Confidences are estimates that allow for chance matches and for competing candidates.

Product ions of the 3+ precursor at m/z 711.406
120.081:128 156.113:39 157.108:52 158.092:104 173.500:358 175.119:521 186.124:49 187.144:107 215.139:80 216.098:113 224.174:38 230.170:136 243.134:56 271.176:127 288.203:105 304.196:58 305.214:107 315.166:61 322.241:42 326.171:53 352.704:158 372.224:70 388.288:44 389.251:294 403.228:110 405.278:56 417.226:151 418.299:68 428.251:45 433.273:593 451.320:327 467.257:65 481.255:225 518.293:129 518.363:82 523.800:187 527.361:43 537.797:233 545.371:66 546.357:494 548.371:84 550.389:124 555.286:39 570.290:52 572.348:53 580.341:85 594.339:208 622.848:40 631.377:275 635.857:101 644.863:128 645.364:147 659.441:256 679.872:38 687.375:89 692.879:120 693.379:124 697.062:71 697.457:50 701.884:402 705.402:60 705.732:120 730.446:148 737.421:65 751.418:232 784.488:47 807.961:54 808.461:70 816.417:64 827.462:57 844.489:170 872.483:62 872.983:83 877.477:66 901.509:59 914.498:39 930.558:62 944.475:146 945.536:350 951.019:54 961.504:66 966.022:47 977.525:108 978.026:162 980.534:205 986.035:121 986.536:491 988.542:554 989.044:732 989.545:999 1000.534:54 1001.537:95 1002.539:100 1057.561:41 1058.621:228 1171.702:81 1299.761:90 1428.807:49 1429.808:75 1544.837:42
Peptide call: (tmtpro)-QRDEQLLTNVLETLR, 0.99
Modifications: a TMTpro tag on the N-terminus
Elemental formula: C85[13C]7H159N25[15N]2O30
Share of listed intensity explained: 50%
Organism: Rattus norvegicus
Precursor neutral mass: 2131.196 Da
Order taken from the database: R2-D3
Fragment assignments: y1 = 175.119 | y2 = 288.203 | y3 = 389.251 | y4 = 518.293 | y5 = 631.377 | y6 = 730.446 | y7 = 844.489 | y8 = 945.536 | y9 = 1058.621 | y10 = 1171.702 | y11 = 1299.761 | y12 = 1428.807 | b1 = 433.273 | b3^2 = 352.704 | b4^2 = 417.226 | b5 = 961.504 | b5^2 = 481.255 | b6^2 = 537.797 | b7^2 = 594.339 | b8^2 = 644.863 | b9^2 = 701.884 | b10^2 = 751.418 | b11^2 = 807.961 | b12^2 = 872.483 | y1-H2O = 157.108 | y1-NH3 = 158.092 | y2-NH3 = 271.176 | y3-NH3 = 372.224 | y3-H2O^2 = 186.124 | y7-NH3 = 827.462 | b2-NH3 = 572.348 | b3-NH3 = 687.375 | b4-NH3 = 816.417 | b5-NH3 = 944.475 | b6-NH3 = 1057.561 | b8-H2O^2 = 635.857 | b9-H2O^2 = 692.879 | b13-NH3^2 = 914.498 | a1 = 405.278 | parent-H2O^3 = 705.402 | parent-NH3^3 = 705.732 | internal LT-CO = 187.144 | internal LT = 215.139 | internal TN = 216.098 | internal LE = 243.134 | internal TNV = 315.166 | internal LTNV = 428.251 | whole tag = 305.214 | b8^2+i = 645.364 | b9-H2O^2+i = 693.379 | b11^2+i = 808.461 | b12^2+i = 872.983 | y12+i = 1429.808

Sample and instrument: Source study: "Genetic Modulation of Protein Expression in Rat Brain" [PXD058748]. Species of origin: Rattus norvegicus. Conditions of this sample: material: whole brain. Cleavage enzyme: trypsin. MS2 spectra: HCD, acquired on Orbitrap Fusion.